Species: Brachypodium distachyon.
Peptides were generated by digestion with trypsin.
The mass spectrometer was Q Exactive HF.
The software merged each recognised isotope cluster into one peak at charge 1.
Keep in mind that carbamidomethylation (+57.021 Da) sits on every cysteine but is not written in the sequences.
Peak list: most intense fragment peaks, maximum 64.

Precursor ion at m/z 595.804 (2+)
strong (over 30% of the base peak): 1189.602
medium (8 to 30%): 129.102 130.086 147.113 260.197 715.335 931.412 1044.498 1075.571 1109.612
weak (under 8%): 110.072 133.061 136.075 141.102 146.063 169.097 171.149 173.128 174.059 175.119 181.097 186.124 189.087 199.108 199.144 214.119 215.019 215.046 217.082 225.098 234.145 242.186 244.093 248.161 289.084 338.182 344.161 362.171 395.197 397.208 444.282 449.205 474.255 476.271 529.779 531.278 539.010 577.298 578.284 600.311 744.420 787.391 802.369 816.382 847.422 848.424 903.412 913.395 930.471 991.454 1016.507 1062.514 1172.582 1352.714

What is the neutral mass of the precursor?
That works out to 1189.593 Da: (m/z − 1.00728) × 2.

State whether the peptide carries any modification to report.
Nope.

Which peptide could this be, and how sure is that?
DQSRLDSELK [99%]

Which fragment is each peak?
129.102 is y1-18, 130.086 is y1-17, 147.113 is y1, 242.186 is y2-18, 244.093 is b2, 260.197 is y2, 476.271 is y4, 529.779 is y9-17^2+, 600.311 is b5, 715.335 is b6, 802.369 is b7, 903.412 is a8, 913.395 is b8-18, 931.412 is b8, 1016.507 is a9, 1044.498 is b9, 1075.571 is y9